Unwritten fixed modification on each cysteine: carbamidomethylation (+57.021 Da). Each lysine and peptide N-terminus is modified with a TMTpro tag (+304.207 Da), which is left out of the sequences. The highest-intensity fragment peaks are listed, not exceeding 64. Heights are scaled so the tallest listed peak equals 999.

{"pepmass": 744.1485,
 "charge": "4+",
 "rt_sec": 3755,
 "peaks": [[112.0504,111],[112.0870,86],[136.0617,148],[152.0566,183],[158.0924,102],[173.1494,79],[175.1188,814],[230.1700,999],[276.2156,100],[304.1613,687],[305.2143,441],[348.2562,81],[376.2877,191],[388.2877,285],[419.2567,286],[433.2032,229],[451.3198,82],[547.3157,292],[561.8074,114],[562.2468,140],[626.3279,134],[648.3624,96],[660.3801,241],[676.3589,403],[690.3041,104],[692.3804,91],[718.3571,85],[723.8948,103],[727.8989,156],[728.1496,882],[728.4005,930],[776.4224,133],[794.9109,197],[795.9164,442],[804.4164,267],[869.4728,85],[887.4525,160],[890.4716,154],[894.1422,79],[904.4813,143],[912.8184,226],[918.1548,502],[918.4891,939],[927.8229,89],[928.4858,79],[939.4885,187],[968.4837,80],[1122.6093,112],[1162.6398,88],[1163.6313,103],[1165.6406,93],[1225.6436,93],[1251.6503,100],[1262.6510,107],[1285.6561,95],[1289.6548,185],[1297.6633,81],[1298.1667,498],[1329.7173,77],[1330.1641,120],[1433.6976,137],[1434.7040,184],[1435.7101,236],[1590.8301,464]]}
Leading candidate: NQEQM(+15.99)KPLEEKQEEER
Match probability: 0.99
Monoisotopic mass: 2972.5695 Da
Bond coverage: 12 of 15
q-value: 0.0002
Protein match: 26S proteasome regulatory subunit 4 (PSMC1, P62191)
Residues: 81-96
Precursor neutral mass: 2972.565 Da
Peak annotations:
112.0870  Imm-R-NH3
158.0924  y1-NH3
175.1188  y1
304.1613  y2
305.2143  whole tag
419.2567  b1
433.2032  y3
547.3157  b2
561.8074  y6++
562.2468  y4
626.3279  y7++
648.3624  a3
676.3589  b3
690.3041  y5
692.3804  b6++
728.1496  precursor-CH4SO++++
728.4005  precursor-CH4SO++++ 13C
776.4224  a4
795.9164  y10++
804.4164  b4
887.4525  b5-CH4SO
1122.6093  y6
1251.6503  y7
1590.8301  y10

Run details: Sample species: Homo sapiens. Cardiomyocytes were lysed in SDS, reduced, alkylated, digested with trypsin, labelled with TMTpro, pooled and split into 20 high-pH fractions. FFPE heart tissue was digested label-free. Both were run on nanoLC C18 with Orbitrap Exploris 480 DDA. The proteins underwent trypsin digestion. Recorded with HCD fragmentation (instrument: Orbitrap Exploris 480).